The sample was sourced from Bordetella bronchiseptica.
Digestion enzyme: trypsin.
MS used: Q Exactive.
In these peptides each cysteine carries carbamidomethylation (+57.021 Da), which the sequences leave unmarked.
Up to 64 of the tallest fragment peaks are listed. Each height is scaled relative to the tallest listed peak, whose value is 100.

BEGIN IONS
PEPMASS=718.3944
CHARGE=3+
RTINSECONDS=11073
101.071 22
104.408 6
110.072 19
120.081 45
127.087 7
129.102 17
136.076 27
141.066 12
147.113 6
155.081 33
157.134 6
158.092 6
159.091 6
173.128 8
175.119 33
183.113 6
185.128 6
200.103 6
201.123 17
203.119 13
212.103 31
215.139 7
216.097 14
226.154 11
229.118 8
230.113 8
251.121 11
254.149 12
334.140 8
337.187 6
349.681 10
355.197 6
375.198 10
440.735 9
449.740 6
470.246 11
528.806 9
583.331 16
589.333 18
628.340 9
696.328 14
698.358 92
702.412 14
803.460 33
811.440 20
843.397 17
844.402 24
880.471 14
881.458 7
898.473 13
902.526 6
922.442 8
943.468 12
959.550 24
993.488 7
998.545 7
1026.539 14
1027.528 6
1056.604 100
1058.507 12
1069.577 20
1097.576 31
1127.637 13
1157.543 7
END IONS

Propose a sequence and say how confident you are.
1) RGAAGGLDLSQAPGVTLTLAER: almost certain

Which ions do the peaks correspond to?
101.07 [immonium Q], 127.09 [internal PG-CO], 155.08 [internal PG], 157.13 [internal LA-CO], 158.09 [y1-NH3], 173.13 [internal LS-CO], 175.12 [y1], 183.11 [internal LS-H2O], 185.13 [internal LA], 200.10 [internal QA], 201.12 [internal LS], 215.14 [internal TL], 216.10 [internal SQ], 229.12 [internal LD], 254.15 [internal PGV], 349.68 [b8^2], 355.20 [internal PGVT], 375.20 [y3], 440.74 [b10-H2O^2], 449.74 [b10^2], 470.25 [b6], 528.81 [y10^2], 583.33 [b7], 589.33 [y5], 698.36 [b8], 702.41 [y6], 803.46 [y7], 811.44 [b9], 898.47 [b10], 902.53 [y8], 959.55 [y9], 1026.54 [b11], 1056.60 [y10], 1069.58 [a12], 1097.58 [b12], 1127.64 [y11]

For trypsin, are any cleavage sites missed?
1 skipped, after R1.

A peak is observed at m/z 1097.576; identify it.
The m/z 1097.576 peak is b12, meaning the first 12 residues (RGAAGGLDLSQA), charge 1+.

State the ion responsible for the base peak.
Assignment for m/z 1056.604: y10, i.e. the last 10 residues (PGVTLTLAER), charge 1+.

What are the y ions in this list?
y1, y3, y5, y6, y7, y8, y9, y10 and y11.